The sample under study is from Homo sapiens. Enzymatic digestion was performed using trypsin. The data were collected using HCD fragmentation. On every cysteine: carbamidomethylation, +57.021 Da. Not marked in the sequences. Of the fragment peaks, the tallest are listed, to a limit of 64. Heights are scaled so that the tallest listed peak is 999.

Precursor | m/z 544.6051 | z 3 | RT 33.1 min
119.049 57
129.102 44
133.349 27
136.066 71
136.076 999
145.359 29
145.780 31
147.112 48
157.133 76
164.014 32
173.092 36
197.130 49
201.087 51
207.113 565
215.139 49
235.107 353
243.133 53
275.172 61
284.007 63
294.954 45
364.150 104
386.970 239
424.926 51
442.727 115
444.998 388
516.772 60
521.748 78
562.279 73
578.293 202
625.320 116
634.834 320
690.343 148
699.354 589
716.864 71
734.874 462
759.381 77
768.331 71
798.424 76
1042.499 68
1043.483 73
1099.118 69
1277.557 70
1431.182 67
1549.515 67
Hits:
1. YAELLDEHRTEQK | firm
Modifications: none; Theoretical neutral mass: 1630.7951 Da; Source protein: Beta-taxilin (TXLNB, Q8N3L3); Order not fixed by the main ion series: D6-E7, H8-E11
Annotation:
119.049 57 ?
129.102 44 y1-H2O
133.349 27 ?
136.066 71 ?
136.076 999 imm(Y)
145.359 29 ?
145.780 31 ?
147.112 48 y1
157.133 76 ?
164.014 32 ?
173.092 36 int. AE-CO
197.130 49 ?
201.087 51 int. AE
207.113 565 a2
215.139 49 int. EL-CO
235.107 353 b2
243.133 53 int. EL
275.172 61 y2
284.007 63 ?
294.954 45 ?
364.150 104 b3
386.970 239 ?
424.926 51 ?
442.727 115 ?
444.998 388 ?
516.772 60 ?
521.748 78 y8^2
562.279 73 ?
578.293 202 y9^2
625.320 116 ?
634.834 320 y10^2
690.343 148 y11-H2O^2
699.354 589 y11^2
716.864 71 ?
734.874 462 y12^2
759.381 77 ?
768.331 71 ?
798.424 76 y6
1042.499 68 y8
1043.483 73 ?
1099.118 69 ?
1277.557 70 ?
1431.182 67 ?
1549.515 67 ?